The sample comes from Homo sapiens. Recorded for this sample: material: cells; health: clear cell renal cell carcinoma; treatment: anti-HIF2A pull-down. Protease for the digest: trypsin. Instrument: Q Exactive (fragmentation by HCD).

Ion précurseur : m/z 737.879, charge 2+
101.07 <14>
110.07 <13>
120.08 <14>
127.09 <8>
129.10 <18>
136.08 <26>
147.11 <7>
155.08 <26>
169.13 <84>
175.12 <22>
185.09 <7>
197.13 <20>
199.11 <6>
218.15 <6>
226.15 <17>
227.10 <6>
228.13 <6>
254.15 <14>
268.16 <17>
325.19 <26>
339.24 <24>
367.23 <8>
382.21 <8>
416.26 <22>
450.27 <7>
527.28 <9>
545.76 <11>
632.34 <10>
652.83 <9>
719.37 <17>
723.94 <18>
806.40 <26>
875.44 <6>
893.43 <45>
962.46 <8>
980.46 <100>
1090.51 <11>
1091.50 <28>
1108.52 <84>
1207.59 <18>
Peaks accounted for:
175.12,y1 +R
416.26,y4 +GLA
632.34,y6 +SE
719.37,y7 +S
806.40,y8 +S
893.43,y9 +S
980.46,y10 +S
1108.52,y11 +Q
1207.59,y12 +V
652.83,y13++ +P
268.16,b3 +LGP
367.23,b4 +V
962.46,y10-H2O
1090.51,y11-H2O
1091.50,y11-NH3
545.76,y11-H2O++
339.24,a4
127.09,GP-CO internal
155.08,GP internal
169.13,PV-CO internal
197.13,PV internal
228.13,VQ internal
254.15,GPV internal
325.19,PVQ internal
382.21,GPVQ internal
101.07,imm Q
Possible peptides:
  LGPVQSSSSSEGLAR (99%)
PTMs: none | Molecular formula: C60H103N19O24 | Calculated monoisotopic mass: 1473.7423 Da | Explained intensity: 81% | Cleavages seen: 10 of 14 | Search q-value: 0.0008 | Protein: Ankyrin repeat and SAM domain-containing protein 3 (ANKS3, Q6ZW76) | Species: Homo sapiens | Precursor neutral mass: 1473.743 Da | Cleavage: one end was not made by the enzyme